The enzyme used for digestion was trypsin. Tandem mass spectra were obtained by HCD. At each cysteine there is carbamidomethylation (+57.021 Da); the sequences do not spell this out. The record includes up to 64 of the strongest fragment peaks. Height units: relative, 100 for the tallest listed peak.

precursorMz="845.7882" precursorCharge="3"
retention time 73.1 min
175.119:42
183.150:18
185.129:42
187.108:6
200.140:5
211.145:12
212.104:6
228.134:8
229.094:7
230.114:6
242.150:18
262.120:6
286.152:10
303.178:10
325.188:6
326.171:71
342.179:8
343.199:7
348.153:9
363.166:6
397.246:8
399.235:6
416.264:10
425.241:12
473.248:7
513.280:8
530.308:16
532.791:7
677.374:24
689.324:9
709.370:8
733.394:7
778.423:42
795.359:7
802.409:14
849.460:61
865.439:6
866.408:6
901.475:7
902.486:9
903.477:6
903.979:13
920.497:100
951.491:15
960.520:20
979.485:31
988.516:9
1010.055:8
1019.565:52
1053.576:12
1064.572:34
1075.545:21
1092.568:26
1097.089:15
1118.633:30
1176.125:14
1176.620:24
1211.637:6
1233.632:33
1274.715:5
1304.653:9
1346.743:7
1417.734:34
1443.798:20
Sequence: not identified